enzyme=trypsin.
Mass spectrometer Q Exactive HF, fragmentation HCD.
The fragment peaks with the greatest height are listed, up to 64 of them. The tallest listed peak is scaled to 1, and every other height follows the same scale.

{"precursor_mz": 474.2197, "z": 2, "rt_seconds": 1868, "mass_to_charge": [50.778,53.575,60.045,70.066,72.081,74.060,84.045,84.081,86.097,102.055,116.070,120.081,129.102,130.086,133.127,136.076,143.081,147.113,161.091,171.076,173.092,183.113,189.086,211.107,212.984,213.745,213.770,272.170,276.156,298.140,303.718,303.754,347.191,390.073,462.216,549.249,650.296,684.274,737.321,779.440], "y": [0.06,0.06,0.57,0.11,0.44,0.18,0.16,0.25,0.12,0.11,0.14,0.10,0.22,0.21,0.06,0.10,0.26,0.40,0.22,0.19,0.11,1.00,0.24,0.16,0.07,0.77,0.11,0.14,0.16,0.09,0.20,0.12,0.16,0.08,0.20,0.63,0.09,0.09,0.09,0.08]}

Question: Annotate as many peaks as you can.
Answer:
mz,ion
147.113,y1 +K
276.156,y2 +E
347.191,y3 +A
462.216,y4 +D
549.249,y5 +S
650.296,y6 +T
737.321,y7 +S
211.107,b2 +(-17.03)-QV
298.140,b3 +S
129.102,y1-18
130.086,y1-17
84.045,a1
183.113,a2
161.091,internal ST-28
171.076,internal ST-18
189.086,internal ST
60.045,immonium S
72.081,immonium V
74.060,immonium T
84.081,immonium K-17
102.055,immonium E

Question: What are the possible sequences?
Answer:
- (-17.03)-QVSTSDAEK - very high, 99%

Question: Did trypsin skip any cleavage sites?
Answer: None present.

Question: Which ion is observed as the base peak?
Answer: The peak at m/z 183.113 is assigned to a2, which represents the first 2 residues (QV), charge 1+, minus CO.